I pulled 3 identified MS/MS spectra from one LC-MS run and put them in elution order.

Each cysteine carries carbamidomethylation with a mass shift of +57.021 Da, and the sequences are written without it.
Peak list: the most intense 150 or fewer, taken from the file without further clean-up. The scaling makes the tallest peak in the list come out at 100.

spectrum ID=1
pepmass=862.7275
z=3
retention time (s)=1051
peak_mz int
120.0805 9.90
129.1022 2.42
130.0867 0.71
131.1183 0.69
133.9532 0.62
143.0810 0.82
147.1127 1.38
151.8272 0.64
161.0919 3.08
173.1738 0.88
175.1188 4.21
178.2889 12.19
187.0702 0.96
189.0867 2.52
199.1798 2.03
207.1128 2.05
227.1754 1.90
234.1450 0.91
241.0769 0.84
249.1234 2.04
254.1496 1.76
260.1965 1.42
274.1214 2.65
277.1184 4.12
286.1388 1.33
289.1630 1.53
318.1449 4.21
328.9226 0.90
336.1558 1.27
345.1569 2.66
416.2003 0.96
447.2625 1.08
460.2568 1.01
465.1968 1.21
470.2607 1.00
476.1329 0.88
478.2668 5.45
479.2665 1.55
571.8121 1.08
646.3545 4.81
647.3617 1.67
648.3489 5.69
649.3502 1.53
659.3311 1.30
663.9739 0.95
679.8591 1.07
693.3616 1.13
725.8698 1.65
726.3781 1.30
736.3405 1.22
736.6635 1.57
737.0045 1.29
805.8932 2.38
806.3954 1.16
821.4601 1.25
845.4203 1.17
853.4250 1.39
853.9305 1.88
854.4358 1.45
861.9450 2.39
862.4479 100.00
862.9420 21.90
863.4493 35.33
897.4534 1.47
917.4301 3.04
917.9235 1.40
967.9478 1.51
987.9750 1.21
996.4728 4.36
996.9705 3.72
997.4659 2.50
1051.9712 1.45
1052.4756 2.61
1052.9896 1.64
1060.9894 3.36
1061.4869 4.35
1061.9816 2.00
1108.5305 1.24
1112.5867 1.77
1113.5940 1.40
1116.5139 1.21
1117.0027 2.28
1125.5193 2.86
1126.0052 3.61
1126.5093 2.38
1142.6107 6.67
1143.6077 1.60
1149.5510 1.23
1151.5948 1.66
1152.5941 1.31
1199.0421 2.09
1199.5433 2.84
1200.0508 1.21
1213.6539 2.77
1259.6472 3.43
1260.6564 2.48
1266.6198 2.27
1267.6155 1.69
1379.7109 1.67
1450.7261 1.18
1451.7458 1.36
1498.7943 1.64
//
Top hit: TSFEEGTGECEVFSKNHPAPFSK as its M+1 isotope
Certainty: 99%
PTMs: only the fixed ones
Explained intensity: 28%
Protein: Heat shock 70 kDa protein 4L (Hspa4l, P48722)
Position in protein: 408-430
Taxon: Mus musculus
Fragment ions:
147.1127  y1 +K
234.1450  y2 +S
478.2668  y4 +PF
646.3545  y6 +PA
897.4534  y8 +NH
1112.5867  y10 +SK
1259.6472  y11 +F
679.8591  y12++ +V
917.4301  y16++
967.9478  y17++ +T
996.4728  y18++ +G
1060.9894  y19++ +E
1125.5193  y20++ +E
1199.0421  y21++ +F
189.0867  b2 +TS
336.1558  b3 +F
465.1968  b4 +E
129.1022  y1-H2O
130.0867  y1-NH3
460.2568  y4-H2O
1051.9712  y19-H2O++
1052.4756  y19-NH3++
1116.5139  y20-H2O++
1117.0027  y20-NH3++
318.1449  b3-H2O
161.0919  a2
187.0702  internal EG
249.1234  internal FE-CO
277.1184  internal FE
120.0805  F immonium
479.2665  y4 isotope
647.3617  y6 isotope
917.9235  y16++ isotope
996.9705  y18++ isotope
997.4659  y18++ 2nd isotope
1061.4869  y19++ isotope
1061.9816  y19++ 2nd isotope
1113.5940  y10 isotope
1199.5433  y21++ isotope
1200.0508  y21++ 2nd isotope
1260.6564  y11 isotope

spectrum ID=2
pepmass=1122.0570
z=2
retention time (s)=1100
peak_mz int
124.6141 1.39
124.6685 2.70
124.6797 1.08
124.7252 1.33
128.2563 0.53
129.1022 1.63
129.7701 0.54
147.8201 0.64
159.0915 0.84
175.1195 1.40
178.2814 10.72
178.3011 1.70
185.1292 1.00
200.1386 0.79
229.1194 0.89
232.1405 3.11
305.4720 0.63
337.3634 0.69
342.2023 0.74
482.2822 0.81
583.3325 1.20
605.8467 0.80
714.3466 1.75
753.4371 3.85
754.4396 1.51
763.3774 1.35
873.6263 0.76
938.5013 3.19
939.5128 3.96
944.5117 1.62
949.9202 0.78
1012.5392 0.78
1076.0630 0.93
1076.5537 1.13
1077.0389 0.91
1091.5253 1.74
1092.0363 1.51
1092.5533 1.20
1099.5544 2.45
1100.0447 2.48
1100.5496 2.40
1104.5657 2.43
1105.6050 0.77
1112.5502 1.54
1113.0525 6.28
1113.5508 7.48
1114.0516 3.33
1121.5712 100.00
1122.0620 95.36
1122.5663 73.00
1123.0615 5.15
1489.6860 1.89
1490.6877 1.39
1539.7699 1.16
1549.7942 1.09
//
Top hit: IAIWTTECENRDAVTHIGR as its M+1 isotope
Certainty: 90%
PTMs: only the fixed ones
Explained intensity: 10%
Protein: Eukaryotic translation initiation factor 4E (Eif4e, P63073)
Position in protein: 163-181
Taxon: Mus musculus
Fragment ions:
175.1195  y1 +R
232.1405  y2 +G
482.2822  y4 +HI
583.3325  y5 +T
753.4371  y7 +AV
714.3466  y12++
185.1292  b2 +IA
1489.6860  b12
1112.5502  p-H2O++
1113.0525  p-NH3++
159.0915  W immonium
754.4396  y7 isotope
1113.5508  p-NH3++ isotope
1114.0516  p-NH3++ 2nd isotope
1490.6877  b12 isotope

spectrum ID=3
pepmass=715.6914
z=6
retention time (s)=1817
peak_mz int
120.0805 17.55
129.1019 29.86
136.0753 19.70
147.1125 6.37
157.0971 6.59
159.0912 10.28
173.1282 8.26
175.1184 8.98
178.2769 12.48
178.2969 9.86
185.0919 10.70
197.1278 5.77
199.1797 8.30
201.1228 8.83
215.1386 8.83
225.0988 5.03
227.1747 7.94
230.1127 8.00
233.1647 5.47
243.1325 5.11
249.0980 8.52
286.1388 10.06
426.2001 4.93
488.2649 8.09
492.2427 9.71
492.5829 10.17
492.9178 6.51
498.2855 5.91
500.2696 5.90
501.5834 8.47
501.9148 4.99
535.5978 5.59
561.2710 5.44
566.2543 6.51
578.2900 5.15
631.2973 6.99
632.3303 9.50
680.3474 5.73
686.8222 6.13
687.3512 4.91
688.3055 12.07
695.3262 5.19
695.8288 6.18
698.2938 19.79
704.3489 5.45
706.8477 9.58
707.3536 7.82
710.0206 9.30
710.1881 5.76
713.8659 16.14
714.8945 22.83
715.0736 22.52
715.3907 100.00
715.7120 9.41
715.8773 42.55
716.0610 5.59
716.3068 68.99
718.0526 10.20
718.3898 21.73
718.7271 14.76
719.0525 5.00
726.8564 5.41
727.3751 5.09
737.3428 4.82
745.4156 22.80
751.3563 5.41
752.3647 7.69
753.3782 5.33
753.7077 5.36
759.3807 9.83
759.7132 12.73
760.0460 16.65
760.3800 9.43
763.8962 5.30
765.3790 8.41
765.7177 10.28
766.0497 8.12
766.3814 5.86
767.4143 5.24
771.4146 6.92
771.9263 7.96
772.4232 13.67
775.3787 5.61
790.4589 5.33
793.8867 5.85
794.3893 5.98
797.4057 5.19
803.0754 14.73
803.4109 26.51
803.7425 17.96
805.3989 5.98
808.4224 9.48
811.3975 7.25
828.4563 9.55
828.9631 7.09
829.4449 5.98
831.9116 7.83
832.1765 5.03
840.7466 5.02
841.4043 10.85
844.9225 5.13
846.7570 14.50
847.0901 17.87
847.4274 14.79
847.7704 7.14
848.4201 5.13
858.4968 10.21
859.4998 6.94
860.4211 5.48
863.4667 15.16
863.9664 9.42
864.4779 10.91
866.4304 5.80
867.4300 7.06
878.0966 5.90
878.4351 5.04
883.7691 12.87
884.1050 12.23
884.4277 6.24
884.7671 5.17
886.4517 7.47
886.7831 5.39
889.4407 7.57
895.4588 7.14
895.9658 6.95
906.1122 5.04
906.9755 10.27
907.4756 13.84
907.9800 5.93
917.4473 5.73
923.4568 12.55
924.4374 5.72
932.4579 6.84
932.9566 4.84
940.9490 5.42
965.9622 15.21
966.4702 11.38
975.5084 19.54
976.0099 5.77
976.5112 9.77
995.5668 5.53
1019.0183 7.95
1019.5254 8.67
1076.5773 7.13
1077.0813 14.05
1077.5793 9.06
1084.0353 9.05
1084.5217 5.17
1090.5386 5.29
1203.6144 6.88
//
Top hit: QHVEHYDKIQELTQMLQESHSSLVSTNEHLLQELSR as its M+2 isotope
Certainty: 85%
Competing matches: another sequence or form (confidence 15%)
PTMs: none
Explained intensity: 27%
Protein: Centrosomal protein of 72 kDa (Cep72, Q9D3R3)
Position in protein: 572-607
Taxon: Mus musculus
Fragment ions:
175.1184  y1 +R
632.3303  y5
745.4156  y6 +L
858.4968  y7 +L
995.5668  y8 +H
498.2855  y8++
713.8659  y12++
863.4667  y15++ +SLV
906.9755  y16++ +S
975.5084  y17++ +H
1019.0183  y18++ +S
765.3790  y20+++ +QE
803.0754  y21+++ +L
846.7570  y22+++ +M
889.4407  y23+++ +Q
631.2973  b5
704.3489  b11++
811.3975  b13++ +LT
940.9490  b15++ +QM
249.0980  b2-NH3
695.3262  b11-H2O++
695.8288  b11-NH3++
752.3647  b12-NH3++
866.4304  b14-H2O++
136.0753  Y immonium
765.7177  y20+++ isotope
766.0497  y20+++ 2nd isotope
766.3814  y20+++ 3rd isotope
803.4109  y21+++ isotope
803.7425  y21+++ 2nd isotope
847.0901  y22+++ isotope
847.4274  y22+++ 2nd isotope
859.4998  y7 isotope
863.9664  y15++ isotope
907.4756  y16++ isotope
907.9800  y16++ 2nd isotope
976.0099  y17++ isotope
976.5112  y17++ 2nd isotope
1019.5254  y18++ isotope

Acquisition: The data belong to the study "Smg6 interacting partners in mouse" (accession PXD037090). Species: Mus musculus. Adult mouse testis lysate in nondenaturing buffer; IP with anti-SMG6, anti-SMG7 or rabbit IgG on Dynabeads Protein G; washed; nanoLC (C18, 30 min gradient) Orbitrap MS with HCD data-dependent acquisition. Conditions of this sample: material: chromatoid body from testis; genotype: Smg6 germ-cell conditional knockout (Ngn3-Cre); extract: DDX4 immunoprecipitation (chromatoid body isolation). Enzyme: trypsin. Fragment spectra were generated by HCD and measured on LTQ Orbitrap Elite.